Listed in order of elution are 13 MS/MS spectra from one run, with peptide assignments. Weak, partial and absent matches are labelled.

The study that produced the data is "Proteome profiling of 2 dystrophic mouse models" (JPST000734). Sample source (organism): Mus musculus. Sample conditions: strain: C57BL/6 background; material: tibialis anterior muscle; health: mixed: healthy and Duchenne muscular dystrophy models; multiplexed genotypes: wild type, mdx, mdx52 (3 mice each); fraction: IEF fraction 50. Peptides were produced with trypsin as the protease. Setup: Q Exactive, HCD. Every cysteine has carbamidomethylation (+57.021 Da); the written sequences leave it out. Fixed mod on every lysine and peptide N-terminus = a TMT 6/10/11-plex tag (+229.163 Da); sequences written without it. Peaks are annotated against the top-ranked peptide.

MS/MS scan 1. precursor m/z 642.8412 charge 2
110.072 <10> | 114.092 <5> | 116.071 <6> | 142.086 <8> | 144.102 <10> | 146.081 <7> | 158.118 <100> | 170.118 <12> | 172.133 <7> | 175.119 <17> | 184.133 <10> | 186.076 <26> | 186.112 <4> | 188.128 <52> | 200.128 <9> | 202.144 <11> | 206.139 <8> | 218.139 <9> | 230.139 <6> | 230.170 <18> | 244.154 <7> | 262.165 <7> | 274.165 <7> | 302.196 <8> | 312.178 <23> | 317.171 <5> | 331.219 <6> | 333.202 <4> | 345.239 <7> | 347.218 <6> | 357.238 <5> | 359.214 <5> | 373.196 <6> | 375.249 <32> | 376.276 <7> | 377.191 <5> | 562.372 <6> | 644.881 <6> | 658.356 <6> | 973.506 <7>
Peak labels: y2 at 312.178 | intact tag at 230.170 | y1 at 175.119 | H immonium at 110.072 | b7 at 973.506 | a1 at 331.219 | b4 at 658.356 | b1 at 359.214
Possible identities:
1. EGLEVTDHR (90%)
Theoretical neutral mass: 1283.6673 Da
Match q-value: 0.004
Observed mass: 1283.668 Da

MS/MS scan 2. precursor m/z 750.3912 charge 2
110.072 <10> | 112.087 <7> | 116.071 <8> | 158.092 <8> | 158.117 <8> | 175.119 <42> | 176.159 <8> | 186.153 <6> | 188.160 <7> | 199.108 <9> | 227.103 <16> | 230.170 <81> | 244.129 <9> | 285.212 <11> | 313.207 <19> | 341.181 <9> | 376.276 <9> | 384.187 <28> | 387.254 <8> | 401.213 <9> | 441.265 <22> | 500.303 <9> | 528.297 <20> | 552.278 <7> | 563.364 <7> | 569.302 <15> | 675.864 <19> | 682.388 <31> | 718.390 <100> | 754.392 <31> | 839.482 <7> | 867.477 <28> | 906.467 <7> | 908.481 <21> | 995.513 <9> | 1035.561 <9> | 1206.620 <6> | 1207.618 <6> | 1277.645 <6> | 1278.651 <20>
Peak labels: p-CH4SO++ at 718.390 | intact tag at 230.170 | y1 at 175.119 | b5-CH4SO at 754.392 | y6 at 682.388 | b6-CH4SO at 867.477 | y3-NH3 at 384.187 | b2-CH4SO at 441.265 | y8 at 908.481 | b3-CH4SO at 528.297 | y5 at 569.302 | y9 at 995.513 | b8-CH4SO at 1035.561 | y3 at 401.213 | y1-NH3 at 158.092 | y5-NH3 at 552.278 | R-NH3 immonium at 112.087
Possible identities:
1. M[Oxidation]QSPELPAPER (99%)
Theoretical neutral mass: 1498.7653 Da
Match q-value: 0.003
Observed mass: 1498.768 Da

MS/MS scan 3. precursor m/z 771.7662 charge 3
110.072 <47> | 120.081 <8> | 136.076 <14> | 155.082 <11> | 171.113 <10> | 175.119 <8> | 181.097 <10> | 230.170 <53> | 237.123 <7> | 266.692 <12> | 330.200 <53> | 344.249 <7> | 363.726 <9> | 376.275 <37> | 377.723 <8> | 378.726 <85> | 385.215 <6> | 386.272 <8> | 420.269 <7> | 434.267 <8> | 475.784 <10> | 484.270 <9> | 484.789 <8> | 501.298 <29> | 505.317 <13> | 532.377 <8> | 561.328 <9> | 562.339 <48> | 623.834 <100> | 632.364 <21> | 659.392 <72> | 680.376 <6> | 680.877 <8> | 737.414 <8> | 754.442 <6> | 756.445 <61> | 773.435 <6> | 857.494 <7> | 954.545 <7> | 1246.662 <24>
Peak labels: b9++ at 623.834 | y5++ at 378.726 | y4 at 659.392 | y5 at 756.445 | intact tag at 230.170 | y4++ at 330.200 | y3 at 562.339 | y1 at 376.275 | b2 at 501.298 | b9 at 1246.662 | Y immonium at 136.076 | y2 at 505.317 | internal PG at 155.082 | b7-H2O++ at 475.784 | b2-NH3 at 484.270 | b5-NH3 at 737.414 | b10++ iso1 at 680.877 | b7++ at 484.789 | b5++ at 377.723 | b1 at 386.272 | b6++ at 434.267 | y7 at 954.545 | y6 at 857.494 | b10++ at 680.376 | b5 at 754.442
Possible identities:
1. RDPGVITYDLPTPPGEK (99%)
Theoretical neutral mass: 2312.2782 Da
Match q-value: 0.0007
Observed mass: 2312.277 Da

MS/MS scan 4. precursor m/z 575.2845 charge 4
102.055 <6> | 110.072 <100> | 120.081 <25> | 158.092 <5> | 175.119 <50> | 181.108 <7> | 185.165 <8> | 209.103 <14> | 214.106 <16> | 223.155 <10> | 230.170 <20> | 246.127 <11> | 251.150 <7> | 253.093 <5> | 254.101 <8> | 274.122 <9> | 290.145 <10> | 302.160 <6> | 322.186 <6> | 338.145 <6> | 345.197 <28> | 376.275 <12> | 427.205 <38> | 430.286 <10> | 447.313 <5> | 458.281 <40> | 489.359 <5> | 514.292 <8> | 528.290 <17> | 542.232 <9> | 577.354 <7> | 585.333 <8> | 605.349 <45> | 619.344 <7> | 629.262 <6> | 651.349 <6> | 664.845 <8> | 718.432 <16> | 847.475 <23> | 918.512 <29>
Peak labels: H immonium at 110.072 | y1 at 175.119 | b3 at 605.349 | b2 at 458.281 | y3 at 427.205 | b6 at 918.512 | b1 at 345.197 | F immonium at 120.081 | b5 at 847.475 | intact tag at 230.170 | b7++ at 528.290 | y3++ at 214.106 | b4 at 718.432 | internal AH at 209.103 | internal LC-CO at 246.127 | a2 at 430.286 | y2 at 290.145 | internal HL-CO at 223.155 | internal LC at 274.122 | y4 at 542.232 | b9++ at 664.845 | internal HL at 251.150 | internal AH-CO at 181.108 | a3 at 577.354 | E immonium at 102.055 | y5 at 629.262 | internal AHL at 322.186 | internal EAH at 338.145 | internal DH at 253.093 | y1-NH3 at 158.092
Possible identities:
1. DIFIEAHLCLNNSDHDR (99%)
Theoretical neutral mass: 2297.1062 Da
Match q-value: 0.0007
Observed mass: 2297.109 Da

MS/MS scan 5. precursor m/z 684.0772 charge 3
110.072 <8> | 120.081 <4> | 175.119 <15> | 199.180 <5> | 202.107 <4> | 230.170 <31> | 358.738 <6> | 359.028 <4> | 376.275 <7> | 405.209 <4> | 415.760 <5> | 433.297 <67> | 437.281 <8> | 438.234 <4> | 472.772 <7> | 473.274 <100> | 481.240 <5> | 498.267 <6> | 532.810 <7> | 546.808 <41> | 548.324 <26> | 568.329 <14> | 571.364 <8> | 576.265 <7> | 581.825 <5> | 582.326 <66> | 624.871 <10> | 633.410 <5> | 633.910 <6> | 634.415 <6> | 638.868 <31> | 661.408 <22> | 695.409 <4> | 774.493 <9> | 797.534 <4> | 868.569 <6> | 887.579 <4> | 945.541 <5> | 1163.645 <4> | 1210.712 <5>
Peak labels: b4++ at 473.274 | y2 at 433.297 | b6++ at 582.326 | b5++ at 546.808 | intact tag at 230.170 | b7++ at 638.868 | y3 at 548.324 | y4 at 661.408 | y5 at 774.493 | y1 at 376.275 | b2++ at 358.738 | b3++ at 415.760 | b4 at 945.541 | b6 at 1163.645 | F immonium at 120.081 | y6 at 887.579 | b8++ at 695.409
Possible identities:
1. KENDFALIIDGK (99%)
Theoretical neutral mass: 2049.2079 Da
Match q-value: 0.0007
Observed mass: 2049.210 Da

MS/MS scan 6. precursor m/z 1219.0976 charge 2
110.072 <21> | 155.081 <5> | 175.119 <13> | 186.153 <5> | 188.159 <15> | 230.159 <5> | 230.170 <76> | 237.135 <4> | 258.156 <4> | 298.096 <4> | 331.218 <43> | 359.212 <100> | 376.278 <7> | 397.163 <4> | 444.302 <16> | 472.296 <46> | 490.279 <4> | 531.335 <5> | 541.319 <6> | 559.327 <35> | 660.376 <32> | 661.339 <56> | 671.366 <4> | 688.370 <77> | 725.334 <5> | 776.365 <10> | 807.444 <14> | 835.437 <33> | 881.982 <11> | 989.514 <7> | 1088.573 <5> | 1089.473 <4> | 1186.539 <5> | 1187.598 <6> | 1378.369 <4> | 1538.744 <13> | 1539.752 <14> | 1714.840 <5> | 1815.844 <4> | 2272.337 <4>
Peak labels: b1 at 359.212 | b4 at 688.370 | intact tag at 230.170 | y5-CH4SO at 661.339 | b2 at 472.296 | a1 at 331.218 | b3 at 559.327 | b5 at 835.437 | a4 at 660.376 | H immonium at 110.072 | a2 at 444.302 | a5 at 807.444 | y13-CH4SO iso1 at 1539.752 | y1 at 175.119 | y13-CH4SO at 1538.744 | y6-CH4SO at 776.365 | b7 at 989.514 | b3-H2O at 541.319 | internal PG at 155.081 | y9-CH4SO at 1186.539 | y5 at 725.334 | b8 at 1088.573 | a3 at 531.335 | internal VH at 237.135 | internal HC at 298.096 | internal PGVVH at 490.279 | internal VHC at 397.163 | y2-CH4SO at 258.156
Possible identities:
1. EISEFPGVVHCLDFQQM[Oxidation]R (99%)
Theoretical neutral mass: 2436.1769 Da
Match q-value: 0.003
Observed mass: 2436.181 Da

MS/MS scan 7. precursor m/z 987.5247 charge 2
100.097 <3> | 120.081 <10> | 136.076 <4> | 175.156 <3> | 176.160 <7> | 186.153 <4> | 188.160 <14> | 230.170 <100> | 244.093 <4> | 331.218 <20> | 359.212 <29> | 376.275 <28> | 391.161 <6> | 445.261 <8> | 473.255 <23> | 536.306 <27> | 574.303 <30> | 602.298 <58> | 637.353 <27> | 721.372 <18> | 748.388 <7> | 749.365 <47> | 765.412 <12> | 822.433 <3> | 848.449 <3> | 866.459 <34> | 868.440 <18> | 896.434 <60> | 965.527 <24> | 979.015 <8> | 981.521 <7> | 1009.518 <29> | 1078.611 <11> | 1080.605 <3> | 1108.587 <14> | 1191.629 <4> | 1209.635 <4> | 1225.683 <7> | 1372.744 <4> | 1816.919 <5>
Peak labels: intact tag at 230.170 | b5 at 896.434 | b3 at 602.298 | b4 at 749.365 | y5 at 866.459 | a3 at 574.303 | b1 at 359.212 | b6 at 1009.518 | y1 at 376.275 | y2 at 536.306 | y3 at 637.353 | y6 at 965.527 | b2 at 473.255 | a1 at 331.218 | a5 at 868.440 | a4 at 721.372 | b7 at 1108.587 | y4 at 765.412 | y7 at 1078.611 | F immonium at 120.081 | a2 at 445.261 | p-NH3++ at 979.015 | y8 at 1225.683 | y4-NH3 at 748.388 | a6 at 981.521 | internal NEF at 391.161 | y9 at 1372.744 | b8 at 1209.635 | internal NE at 244.093 | b8-H2O at 1191.629 | y5-H2O at 848.449
Possible identities:
1. ENEFFIVTQTCK (99%)
Theoretical neutral mass: 1973.0334 Da
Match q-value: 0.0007
Observed mass: 1973.035 Da

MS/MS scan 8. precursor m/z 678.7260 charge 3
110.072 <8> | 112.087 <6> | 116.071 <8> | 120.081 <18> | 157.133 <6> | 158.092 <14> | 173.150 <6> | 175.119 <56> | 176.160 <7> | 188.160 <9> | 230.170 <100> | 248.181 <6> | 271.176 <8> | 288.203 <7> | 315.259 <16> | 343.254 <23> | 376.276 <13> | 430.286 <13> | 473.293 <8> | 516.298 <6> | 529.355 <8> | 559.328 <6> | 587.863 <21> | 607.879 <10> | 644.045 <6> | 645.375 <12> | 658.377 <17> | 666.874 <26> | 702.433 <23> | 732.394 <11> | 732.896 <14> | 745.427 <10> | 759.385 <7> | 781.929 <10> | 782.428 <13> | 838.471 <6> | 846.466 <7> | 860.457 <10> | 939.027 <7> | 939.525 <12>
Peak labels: intact tag at 230.170 | y1 at 175.119 | b8++ at 666.874 | b1 at 343.254 | y6 at 702.433 | y8++ at 587.863 | a1 at 315.259 | y1-NH3 at 158.092 | b9++ iso1 at 732.896 | b2 at 430.286 | b10++ iso1 at 782.428 | y9++ at 645.375 | b9++ at 732.394 | b6 at 860.457 | b5 at 745.427 | b10++ at 781.929 | b3 at 529.355 | internal DK at 473.293 | y2-NH3 at 271.176 | y13++ at 846.466 | y2 at 288.203 | b11++ at 838.471 | R-NH3 immonium at 112.087
Possible identities:
1. LSVTDDKDMVLALR (99%)
Theoretical neutral mass: 2033.1597 Da
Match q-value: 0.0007
Observed mass: 2033.156 Da

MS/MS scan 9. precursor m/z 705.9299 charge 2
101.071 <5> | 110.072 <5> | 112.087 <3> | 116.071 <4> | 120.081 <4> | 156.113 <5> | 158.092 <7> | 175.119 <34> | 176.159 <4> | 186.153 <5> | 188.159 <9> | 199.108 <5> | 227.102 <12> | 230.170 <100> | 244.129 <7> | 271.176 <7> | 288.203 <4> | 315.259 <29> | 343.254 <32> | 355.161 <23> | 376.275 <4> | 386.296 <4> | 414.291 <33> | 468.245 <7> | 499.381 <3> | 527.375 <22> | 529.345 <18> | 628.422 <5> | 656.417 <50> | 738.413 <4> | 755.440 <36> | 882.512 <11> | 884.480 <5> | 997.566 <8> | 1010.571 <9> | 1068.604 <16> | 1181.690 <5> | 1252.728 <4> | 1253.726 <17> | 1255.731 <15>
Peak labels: intact tag at 230.170 | b4 at 656.417 | y6 at 755.440 | y1 at 175.119 | b2 at 414.291 | b1 at 343.254 | a1 at 315.259 | internal PEQ at 355.161 | b3 at 527.375 | y4 at 529.345 | y9 at 1068.604 | internal EP at 227.102 | b6 at 882.512 | b7 at 1010.571 | y8 at 997.566 | y2-NH3 at 271.176 | internal PEQI at 468.245 | y1-NH3 at 158.092 | a4 at 628.422 | internal EP-CO at 199.108 | y7 at 884.480 | Q immonium at 101.071 | a2 at 386.296 | y2 at 288.203 | y6-NH3 at 738.413 | R-NH3 immonium at 112.087 | a3 at 499.381
Possible identities:
1. IALEPEQILR (99%)
Theoretical neutral mass: 1409.8445 Da
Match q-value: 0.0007
Observed mass: 1409.845 Da

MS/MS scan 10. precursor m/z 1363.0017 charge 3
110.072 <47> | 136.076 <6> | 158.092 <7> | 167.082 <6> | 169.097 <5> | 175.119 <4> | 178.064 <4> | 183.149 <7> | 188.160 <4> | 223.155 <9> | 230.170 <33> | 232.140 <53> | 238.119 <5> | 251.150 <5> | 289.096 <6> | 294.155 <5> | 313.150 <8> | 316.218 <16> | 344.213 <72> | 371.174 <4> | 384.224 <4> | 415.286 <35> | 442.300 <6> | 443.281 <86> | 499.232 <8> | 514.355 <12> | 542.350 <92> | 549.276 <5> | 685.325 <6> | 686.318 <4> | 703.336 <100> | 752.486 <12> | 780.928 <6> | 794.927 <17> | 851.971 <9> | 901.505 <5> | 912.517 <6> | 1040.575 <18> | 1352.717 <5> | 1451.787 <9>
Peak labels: y7 at 703.336 | b3 at 542.350 | b2 at 443.281 | b1 at 344.213 | y2 at 232.140 | H immonium at 110.072 | a2 at 415.286 | intact tag at 230.170 | b7 at 1040.575 | b13++ at 794.927 | a1 at 316.218 | a3 at 514.355 | b5 at 752.486 | b12 at 1451.787 | internal HI-CO at 223.155 | internal PICQ at 499.232 | internal QPS at 313.150 | y1-NH3 at 158.092 | Y immonium at 136.076 | internal CQ at 289.096 | b6 at 912.517 | y7-H2O at 685.325 | internal HI at 251.150 | internal PSAGVH at 549.276 | b11 at 1352.717 | internal PA at 169.097 | internal GVH at 294.155 | y1 at 175.119 | internal PIC at 371.174
Possible identities:
1. NVVPICQPSAGVHIVM[Oxidation]PGYYSPENMGLLDPATSDGR (50%)
2. NVVPICQPSAGVHIVMPGYYSPENM[Oxidation]GLLDPATSDGR (35%)
Observed mass: 4085.983 Da

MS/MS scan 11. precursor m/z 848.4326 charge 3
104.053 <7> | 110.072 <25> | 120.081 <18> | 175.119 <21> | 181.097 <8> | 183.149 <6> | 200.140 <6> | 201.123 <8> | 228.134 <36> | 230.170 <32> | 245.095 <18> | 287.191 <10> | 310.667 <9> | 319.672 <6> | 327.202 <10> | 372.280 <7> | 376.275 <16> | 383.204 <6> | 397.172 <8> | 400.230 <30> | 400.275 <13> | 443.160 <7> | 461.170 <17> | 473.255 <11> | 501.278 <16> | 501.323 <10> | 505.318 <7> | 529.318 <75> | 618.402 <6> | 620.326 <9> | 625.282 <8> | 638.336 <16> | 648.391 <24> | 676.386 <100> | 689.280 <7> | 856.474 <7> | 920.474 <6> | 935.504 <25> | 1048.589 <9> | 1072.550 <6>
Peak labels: b4 at 676.386 | b3 at 529.318 | intact tag at 230.170 | y3 at 400.230 | y8 at 935.504 | H immonium at 110.072 | a4 at 648.391 | y1 at 175.119 | internal PM[Oxidation] at 245.095 | F immonium at 120.081 | internal PM[Oxidation]TD at 461.170 | y4 at 501.278 | y5 at 638.336 | b2 at 400.275 | a3 at 501.323 | b1 at 287.191 | y9 at 1048.589 | y5-H2O++ at 310.667 | y5-H2O at 620.326 | internal LS at 201.123 | internal PM[Oxidation]TDLD at 689.280 | a2 at 372.280 | M immonium at 104.053 | b6-CH4SO at 856.474 | b8-CH4SO at 1072.550 | y5++ at 319.672 | b6 at 920.474 | y3-NH3 at 383.204
Possible identities:
1. GLEFPM[Oxidation]TDLDMLSPIHTPQR (90%)
2. GLEFPMTDLDM[Oxidation]LSPIHTPQR (5%)
Theoretical neutral mass: 2542.2763 Da
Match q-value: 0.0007
Observed mass: 2542.276 Da

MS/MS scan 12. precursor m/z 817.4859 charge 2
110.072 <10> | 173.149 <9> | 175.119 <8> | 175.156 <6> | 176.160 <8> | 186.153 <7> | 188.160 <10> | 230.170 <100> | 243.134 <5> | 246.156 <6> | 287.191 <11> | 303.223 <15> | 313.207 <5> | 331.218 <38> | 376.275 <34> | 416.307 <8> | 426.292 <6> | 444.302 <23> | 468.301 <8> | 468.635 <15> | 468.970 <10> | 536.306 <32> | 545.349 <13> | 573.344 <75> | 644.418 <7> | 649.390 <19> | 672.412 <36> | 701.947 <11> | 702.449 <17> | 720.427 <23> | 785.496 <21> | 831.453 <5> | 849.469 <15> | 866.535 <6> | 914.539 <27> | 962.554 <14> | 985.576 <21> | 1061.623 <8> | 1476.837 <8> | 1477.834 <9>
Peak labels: intact tag at 230.170 | b3 at 573.344 | b1 at 331.218 | b4 at 672.412 | y1 at 376.275 | y2 at 536.306 | b6 at 914.539 | b2 at 444.302 | y4 at 720.427 | b5 at 785.496 | b7 at 985.576 | y3 at 649.390 | a1 at 303.223 | y5 at 849.469 | y6 at 962.554 | a3 at 545.349 | a2 at 416.307 | y7 at 1061.623 | a4 at 644.418 | b2-H2O at 426.292 | internal LE at 243.134 | y5-H2O at 831.453
Possible identities:
1. TLEVLEALCK (99%)
Theoretical neutral mass: 1632.9526 Da
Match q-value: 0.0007
Observed mass: 1632.957 Da

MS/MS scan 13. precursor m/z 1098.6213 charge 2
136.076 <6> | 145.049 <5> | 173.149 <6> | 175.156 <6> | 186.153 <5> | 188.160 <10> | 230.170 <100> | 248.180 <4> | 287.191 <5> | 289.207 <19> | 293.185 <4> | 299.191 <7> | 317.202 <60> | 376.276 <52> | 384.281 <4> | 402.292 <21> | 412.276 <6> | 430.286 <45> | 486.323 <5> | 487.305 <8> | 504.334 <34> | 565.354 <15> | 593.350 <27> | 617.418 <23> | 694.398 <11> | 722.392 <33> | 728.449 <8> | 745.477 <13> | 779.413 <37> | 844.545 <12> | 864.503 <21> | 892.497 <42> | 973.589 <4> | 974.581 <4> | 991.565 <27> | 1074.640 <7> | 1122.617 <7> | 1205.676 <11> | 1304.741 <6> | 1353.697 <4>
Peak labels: intact tag at 230.170 | b1 at 317.202 | y1 at 376.276 | b2 at 430.286 | b6 at 892.497 | b5 at 779.413 | y2 at 504.334 | b4 at 722.392 | b7 at 991.565 | b3 at 593.350 | y3 at 617.418 | a2 at 402.292 | a6 at 864.503 | a1 at 289.207 | a3 at 565.354 | y4 at 745.477 | y5 at 844.545 | a4 at 694.398 | y8 at 1205.676 | y4-NH3 at 728.449 | y2-NH3 at 487.305 | y7 at 1074.640 | Y immonium at 136.076 | b2-H2O at 412.276 | y9 at 1304.741 | y2-H2O at 486.323 | y6 at 973.589
Possible identities:
1. SLYEGLVMTEVQIQK (99%)
Theoretical neutral mass: 2195.2277 Da
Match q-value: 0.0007
Observed mass: 2195.228 Da